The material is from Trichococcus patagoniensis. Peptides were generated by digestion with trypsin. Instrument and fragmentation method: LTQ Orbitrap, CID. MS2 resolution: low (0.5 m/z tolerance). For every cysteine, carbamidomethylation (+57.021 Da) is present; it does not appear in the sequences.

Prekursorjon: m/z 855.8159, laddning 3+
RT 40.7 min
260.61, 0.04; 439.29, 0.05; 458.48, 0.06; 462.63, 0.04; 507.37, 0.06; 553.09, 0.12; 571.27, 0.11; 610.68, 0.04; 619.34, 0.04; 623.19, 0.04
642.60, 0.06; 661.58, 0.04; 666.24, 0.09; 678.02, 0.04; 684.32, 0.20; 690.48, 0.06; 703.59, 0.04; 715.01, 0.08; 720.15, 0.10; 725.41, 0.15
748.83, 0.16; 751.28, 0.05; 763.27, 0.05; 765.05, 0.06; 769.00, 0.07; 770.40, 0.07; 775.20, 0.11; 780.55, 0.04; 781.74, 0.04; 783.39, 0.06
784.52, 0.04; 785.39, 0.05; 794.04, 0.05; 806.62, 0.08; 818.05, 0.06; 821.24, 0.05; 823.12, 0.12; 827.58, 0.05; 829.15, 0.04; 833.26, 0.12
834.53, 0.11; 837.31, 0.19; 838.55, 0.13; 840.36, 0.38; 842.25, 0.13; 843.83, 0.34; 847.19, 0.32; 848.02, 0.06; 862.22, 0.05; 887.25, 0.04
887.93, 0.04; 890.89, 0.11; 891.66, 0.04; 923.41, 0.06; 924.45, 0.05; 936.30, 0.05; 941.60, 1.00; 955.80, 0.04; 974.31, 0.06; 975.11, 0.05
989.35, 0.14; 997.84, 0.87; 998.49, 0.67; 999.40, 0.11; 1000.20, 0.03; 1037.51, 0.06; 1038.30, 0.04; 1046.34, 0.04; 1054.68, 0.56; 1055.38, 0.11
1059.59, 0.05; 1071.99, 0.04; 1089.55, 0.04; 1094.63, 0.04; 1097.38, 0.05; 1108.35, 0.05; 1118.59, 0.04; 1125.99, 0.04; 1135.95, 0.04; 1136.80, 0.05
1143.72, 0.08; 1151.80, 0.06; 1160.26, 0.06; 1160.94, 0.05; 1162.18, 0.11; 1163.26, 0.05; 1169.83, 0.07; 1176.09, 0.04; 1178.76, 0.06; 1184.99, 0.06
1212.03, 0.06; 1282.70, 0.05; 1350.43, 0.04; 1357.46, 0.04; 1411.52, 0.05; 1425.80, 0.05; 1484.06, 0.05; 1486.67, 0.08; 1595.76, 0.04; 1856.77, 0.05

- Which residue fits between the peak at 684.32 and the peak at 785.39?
  Difference 101.07, in line with threonine (T) (residue mass 101.05).

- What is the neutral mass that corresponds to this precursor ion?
  Neutral mass = 3 × (m/z − 1.00728) = 2564.426 Da.

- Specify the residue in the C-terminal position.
  K, lysine.

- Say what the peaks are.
  - 998.49: y9
- 642.60: y12 2+ +GEV
- 678.02: y13 2+ +A
- 1425.80: y14 +A
- 890.89: y17 2+ +NQI
- 941.60: y18 2+ +T
- 997.84: y19 2+ +L
- 1054.68: y20 2+ +I
- 1118.59: y21 2+ +Q
- 1162.18: y22 2+ +S
- 571.27: b5
- 684.32: b6 +L
- 785.39: b7 +T
- 1282.70: b12
- 553.09: b5-H2O
- 666.24: b6-H2O
- 775.20: y22 3+ or b15-H2O 2+
- 989.35: y19-H2O 2+ or y19-NH3 2+
- 999.40: y9 isotope

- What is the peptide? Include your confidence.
  ELSQILTNQIAAGEVIERPASVVK
Assignment confidence: 99%
Not ruled out: none close

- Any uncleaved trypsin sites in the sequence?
  No site was missed.